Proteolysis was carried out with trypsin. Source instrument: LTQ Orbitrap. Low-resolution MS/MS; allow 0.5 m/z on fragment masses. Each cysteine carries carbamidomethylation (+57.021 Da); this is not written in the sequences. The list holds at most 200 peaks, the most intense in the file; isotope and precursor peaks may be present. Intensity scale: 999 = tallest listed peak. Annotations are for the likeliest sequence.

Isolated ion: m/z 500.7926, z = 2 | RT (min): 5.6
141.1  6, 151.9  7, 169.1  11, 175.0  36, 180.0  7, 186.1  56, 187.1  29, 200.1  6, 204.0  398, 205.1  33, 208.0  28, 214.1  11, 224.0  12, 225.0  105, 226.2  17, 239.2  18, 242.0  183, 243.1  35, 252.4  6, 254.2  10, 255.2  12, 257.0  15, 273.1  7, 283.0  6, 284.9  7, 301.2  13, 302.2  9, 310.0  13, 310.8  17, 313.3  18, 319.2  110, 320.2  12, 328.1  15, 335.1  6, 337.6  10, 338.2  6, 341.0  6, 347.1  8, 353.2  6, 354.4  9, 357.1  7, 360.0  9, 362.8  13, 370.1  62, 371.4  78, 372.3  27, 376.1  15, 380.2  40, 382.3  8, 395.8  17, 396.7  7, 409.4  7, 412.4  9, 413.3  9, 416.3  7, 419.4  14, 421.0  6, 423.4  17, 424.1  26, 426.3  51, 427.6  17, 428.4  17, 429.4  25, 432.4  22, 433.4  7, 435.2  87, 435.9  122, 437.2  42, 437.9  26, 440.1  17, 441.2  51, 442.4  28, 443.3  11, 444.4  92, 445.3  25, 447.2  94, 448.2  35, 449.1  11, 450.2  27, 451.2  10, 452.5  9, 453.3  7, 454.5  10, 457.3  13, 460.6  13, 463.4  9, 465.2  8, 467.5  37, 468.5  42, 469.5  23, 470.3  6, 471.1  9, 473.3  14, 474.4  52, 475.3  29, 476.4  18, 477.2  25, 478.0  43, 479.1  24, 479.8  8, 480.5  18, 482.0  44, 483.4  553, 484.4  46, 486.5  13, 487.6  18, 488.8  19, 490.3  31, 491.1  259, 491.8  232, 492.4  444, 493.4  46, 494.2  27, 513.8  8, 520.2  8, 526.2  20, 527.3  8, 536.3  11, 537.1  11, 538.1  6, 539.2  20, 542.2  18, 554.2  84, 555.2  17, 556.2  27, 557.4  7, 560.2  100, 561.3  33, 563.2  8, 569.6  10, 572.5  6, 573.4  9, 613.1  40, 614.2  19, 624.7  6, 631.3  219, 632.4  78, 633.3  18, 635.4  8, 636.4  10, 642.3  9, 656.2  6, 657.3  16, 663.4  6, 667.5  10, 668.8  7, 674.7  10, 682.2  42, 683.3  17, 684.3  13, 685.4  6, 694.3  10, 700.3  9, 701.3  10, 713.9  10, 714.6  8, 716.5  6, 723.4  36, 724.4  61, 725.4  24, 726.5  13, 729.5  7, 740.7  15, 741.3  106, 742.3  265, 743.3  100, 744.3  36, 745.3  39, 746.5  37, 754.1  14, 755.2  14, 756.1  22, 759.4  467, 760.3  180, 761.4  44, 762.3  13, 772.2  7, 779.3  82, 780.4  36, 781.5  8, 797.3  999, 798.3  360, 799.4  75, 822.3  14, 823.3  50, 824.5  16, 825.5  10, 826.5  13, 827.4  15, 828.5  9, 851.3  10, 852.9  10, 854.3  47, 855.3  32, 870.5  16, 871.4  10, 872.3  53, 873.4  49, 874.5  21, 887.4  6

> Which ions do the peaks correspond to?
204.0 = y2, 319.2 = y3, 447.2 = y4, 560.2 = y5, 631.3 = y6, 759.4 = y7, 444.4 = y8^2+, 242.0 = b2, 370.1 = b3, 441.2 = b4, 554.2 = b5, 682.2 = b6, 797.3 = b7, 854.3 = b8, 741.3 = y7-H2O, 742.3 = y7-NH3, 435.2 = y8-H2O^2+, 225.0 = b2-NH3, 424.1 = b4-NH3, 779.3 = b7-H2O, 491.8 = precursor-H2O^2+, 448.2 = y4 isotope, 555.2 = b5 isotope, 561.3 = y5 isotope, 632.4 = y6 isotope, 683.3 = b6 isotope, 743.3 = y7-NH3 isotope, 760.3 = y7 isotope, 798.3 = b7 isotope, 855.3 = b8 isotope

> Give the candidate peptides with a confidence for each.
  LQQALKDGK, probability 99%

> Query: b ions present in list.
b2, b3, b4, b5, b6, b7 and b8.